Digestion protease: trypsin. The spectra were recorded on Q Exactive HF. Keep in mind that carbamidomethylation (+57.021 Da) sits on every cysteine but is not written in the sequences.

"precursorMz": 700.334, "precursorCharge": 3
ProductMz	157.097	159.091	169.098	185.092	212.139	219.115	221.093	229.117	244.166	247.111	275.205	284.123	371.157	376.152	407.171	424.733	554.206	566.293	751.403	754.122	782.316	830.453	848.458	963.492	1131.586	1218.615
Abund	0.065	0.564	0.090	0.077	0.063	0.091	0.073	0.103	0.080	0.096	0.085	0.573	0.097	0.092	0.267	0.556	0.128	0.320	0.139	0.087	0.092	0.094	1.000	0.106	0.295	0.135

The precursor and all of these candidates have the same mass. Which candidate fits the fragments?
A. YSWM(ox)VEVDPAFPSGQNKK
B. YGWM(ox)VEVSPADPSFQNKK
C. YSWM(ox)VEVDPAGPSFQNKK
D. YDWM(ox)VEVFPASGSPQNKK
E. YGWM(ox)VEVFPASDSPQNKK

B
Ion types: b and y; matched: 1 for A, 12 for B, 4 for C, 1 for D and 6 for E.

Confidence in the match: confident
Fragment annotation: [(848.458, "y7+"), (284.123, "int. PAD"), (159.091, "W immonium"), (424.733, "y7++"), (566.293, "y10++"), (1131.586, "y10+"), (407.171, "b3+"), (751.403, "y6+"), (1218.615, "y11+"), (554.206, "b4+"), (963.492, "y8+"), (229.117, "int. VE"), (371.157, "int. SPAD"), (247.111, "int. M(ox)V"), (830.453, "y7-H2O+"), (782.316, "b6+"), (376.152, "int. M(ox)VE"), (219.115, "int. M(ox)V-CO"), (169.098, "int. PA"), (275.205, "y2+"), (185.092, "int. SP"), (221.093, "b2+"), (157.097, "int. SP-CO")]